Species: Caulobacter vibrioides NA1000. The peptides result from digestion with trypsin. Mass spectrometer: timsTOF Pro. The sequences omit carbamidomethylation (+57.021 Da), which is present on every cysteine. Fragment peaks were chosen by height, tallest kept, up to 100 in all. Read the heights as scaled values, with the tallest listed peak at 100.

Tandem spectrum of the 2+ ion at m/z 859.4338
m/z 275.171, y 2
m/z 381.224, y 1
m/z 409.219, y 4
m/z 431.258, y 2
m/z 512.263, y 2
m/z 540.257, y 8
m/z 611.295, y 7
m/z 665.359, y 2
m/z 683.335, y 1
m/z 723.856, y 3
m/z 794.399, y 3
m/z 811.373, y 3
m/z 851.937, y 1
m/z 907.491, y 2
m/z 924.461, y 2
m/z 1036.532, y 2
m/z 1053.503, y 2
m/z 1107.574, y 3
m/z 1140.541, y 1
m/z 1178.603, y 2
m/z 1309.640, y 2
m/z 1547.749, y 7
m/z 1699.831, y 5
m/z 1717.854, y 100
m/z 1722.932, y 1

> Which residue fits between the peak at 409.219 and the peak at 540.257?
With a residue mass of 131.040, methionine (M) matches the gap of 131.038.

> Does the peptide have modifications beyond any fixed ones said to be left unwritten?
No modification to report.

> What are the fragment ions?
- y2 +QK, 275.171
- y4 +GV, 431.258
- y6 +SF, 665.359
- y7 +E, 794.399
- y8 +L, 907.491
- y9 +E, 1036.532
- y10 +A, 1107.574
- y11 +A, 1178.603
- y12 +M, 1309.640
- y13^2 +H, 723.856
- y14 +T, 1547.749
- b4, 409.219
- b5 +M, 540.257
- b6 +A, 611.295
- b8 +AE, 811.373
- b9 +L, 924.461
- b10 +E, 1053.503
- b11 +S, 1140.541
- a4, 381.224
- a5, 512.263
- prec, 1717.854

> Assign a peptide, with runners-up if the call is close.
AVTHMAAELESFGVQK, very strong

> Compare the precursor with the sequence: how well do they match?
That is an error of +1.5 ppm, since the calculated m/z is 859.4325.